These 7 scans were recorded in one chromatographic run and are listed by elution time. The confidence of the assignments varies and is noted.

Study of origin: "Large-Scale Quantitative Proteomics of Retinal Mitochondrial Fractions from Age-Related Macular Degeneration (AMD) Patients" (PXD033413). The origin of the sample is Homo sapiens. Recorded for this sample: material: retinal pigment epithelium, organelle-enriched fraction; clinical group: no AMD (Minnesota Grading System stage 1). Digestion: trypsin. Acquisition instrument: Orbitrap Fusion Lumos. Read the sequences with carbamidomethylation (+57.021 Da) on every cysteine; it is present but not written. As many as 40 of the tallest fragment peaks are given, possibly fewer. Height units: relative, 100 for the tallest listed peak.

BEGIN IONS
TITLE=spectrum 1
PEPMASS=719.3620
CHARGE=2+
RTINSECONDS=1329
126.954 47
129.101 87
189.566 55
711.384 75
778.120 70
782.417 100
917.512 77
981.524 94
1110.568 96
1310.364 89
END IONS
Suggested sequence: AQQEQAAHQASLR [90%]
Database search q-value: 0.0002
Ion assignments: 711.38 = y6; 782.42 = y7; 981.52 = y9; 1110.57 = y10

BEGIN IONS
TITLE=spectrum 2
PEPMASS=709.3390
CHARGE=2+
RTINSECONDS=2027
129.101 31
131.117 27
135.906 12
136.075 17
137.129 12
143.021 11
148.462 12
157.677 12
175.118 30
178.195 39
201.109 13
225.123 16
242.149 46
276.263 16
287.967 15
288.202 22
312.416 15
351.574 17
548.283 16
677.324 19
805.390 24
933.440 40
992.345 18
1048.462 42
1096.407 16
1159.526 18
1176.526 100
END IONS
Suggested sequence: LQQDQQEMELR [99%]
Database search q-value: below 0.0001
Ion assignments: 175.12 = y1; 225.12 = b2-NH3; 242.15 = b2; 288.20 = y2; 548.28 = y4; 677.32 = y5; 805.39 = y6; 933.44 = y7; 1048.46 = y8; 1176.53 = y9

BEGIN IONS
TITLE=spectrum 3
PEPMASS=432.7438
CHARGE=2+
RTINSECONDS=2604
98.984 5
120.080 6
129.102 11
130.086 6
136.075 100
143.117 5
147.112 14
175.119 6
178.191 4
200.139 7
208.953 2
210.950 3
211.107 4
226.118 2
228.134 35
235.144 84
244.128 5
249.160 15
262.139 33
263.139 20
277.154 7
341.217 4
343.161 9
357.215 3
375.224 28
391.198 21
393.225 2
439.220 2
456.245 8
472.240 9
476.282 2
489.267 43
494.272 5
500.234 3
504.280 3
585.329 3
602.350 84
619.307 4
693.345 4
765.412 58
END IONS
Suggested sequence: VYINLDK [99%]
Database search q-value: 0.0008
Ion assignments: 129.10 = y1-H2O; 130.09 = y1-NH3; 136.08 = Y immonium; 147.11 = y1; 200.14 = internal-IN-CO; 228.13 = internal-IN; 235.14 = a2; 244.13 = y2-H2O; 249.16 = internal-YI-CO; 262.14 = y2; 263.14 = b2; 277.15 = internal-YI; 341.22 = internal-INL; 343.16 = internal-NLD; 357.22 = y3-H2O; 375.22 = y3; 391.20 = internal-YIN; 456.25 = internal-INLD; 472.24 = y4-NH3; 489.27 = y4; 504.28 = internal-YINL; 602.35 = y5; 765.41 = y6

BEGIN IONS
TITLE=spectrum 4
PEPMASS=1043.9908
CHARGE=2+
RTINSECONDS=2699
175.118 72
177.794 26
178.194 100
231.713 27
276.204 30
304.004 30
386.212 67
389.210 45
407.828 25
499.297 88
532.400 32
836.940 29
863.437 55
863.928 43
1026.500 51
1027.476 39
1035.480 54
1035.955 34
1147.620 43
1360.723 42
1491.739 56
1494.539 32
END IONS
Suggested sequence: NCSPHMNVYLKEDIPNR [90%]
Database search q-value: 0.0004
Ion assignments: 175.12 = y1; 386.21 = y3; 499.30 = y4; 863.44 = y14^2; 1035.48 = parent-NH3^2; 1147.62 = y9; 1360.72 = y11; 1491.74 = y12

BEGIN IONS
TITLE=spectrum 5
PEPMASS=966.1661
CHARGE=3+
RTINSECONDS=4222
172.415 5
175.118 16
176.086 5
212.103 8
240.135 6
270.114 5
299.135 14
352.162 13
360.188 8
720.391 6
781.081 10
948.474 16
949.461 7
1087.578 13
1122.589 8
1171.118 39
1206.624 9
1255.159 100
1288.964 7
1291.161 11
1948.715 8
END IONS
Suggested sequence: ASASAPAPASATEILLTPAREEQPPQHR [60%]
Ion assignments: 175.12 = y1; 212.10 = b3-H2O; 240.14 = internal-APA; 299.14 = b4-H2O; 1122.59 = y20^2; 1171.12 = y21^2; 1206.62 = y22^2; 1255.16 = y23^2

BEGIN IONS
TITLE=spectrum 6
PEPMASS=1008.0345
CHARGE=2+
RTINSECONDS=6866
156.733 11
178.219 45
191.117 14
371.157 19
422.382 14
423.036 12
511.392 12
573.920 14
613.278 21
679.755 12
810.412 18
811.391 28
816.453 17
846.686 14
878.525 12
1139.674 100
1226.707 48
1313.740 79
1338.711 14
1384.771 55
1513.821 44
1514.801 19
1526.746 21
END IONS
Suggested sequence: ETSALEASSPLLTGQILER [90%]
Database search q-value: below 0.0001
Ion assignments: 371.16 = b4-H2O; 613.28 = b6-H2O; 816.45 = y7; 1139.67 = y10; 1226.71 = y11; 1313.74 = y12; 1384.77 = y13; 1513.82 = y14

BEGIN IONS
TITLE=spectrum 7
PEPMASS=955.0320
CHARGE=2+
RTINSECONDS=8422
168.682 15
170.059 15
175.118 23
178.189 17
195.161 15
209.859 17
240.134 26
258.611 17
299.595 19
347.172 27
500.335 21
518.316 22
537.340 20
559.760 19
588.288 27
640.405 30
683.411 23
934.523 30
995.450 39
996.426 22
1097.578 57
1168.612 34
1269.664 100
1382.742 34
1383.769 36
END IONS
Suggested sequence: GLVEKLTAYAMTIPFVR [90%]
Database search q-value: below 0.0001
Ion assignments: 175.12 = y1; 518.32 = y4; 640.41 = b6; 934.52 = y8; 1097.58 = y9; 1168.61 = y10; 1269.66 = y11; 1382.74 = y12